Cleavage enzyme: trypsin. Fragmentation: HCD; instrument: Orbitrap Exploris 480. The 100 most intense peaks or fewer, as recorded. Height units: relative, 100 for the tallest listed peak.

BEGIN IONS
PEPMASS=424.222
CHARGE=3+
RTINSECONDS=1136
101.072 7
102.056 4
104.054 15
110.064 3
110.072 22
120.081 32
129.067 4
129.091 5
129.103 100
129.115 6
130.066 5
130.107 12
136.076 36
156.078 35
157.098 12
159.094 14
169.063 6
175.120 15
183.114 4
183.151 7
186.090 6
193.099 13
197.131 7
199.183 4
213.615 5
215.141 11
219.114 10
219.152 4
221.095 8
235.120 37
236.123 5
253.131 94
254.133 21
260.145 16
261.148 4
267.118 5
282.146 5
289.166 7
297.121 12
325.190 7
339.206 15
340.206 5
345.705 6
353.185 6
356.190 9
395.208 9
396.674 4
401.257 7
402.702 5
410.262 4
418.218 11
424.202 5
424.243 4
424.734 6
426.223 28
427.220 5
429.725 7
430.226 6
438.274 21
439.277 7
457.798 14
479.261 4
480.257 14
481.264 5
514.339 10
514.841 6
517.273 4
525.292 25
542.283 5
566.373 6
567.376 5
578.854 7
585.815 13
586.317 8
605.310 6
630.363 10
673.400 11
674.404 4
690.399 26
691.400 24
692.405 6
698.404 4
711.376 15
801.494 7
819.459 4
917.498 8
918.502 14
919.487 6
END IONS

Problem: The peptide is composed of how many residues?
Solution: A total of 10 residues.

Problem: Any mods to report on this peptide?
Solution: No, there is none to report.

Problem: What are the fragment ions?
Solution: 175.120 y1+ +R, 289.166 y2+ +N, 426.223 y3+ +H, 213.615 y3++, 525.292 y4+ +V, 711.376 y5+ +W, 356.190 y5++, 429.725 y6++ +F, 479.261 y7++ +V, 186.090 b2+ +QG, 169.063 b2-NH3+, 297.121 b3-NH3+, 395.208 b4-H2O+, 542.283 b5-H2O+, 101.072 a1+, 418.218 precursor-H2O+++, 110.072 imm(H), 120.081 imm(F), 129.115 imm(R), 159.094 imm(W), 430.226 y6++ iso1

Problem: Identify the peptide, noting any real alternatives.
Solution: QGQVFWVHNR - 99%

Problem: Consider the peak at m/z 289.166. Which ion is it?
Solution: The signal at m/z 289.166 corresponds to y2+, namely the last 2 residues (NR), charge 1+.

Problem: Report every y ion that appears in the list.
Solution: y1, y2, y3, y4, y5, y6 and y7.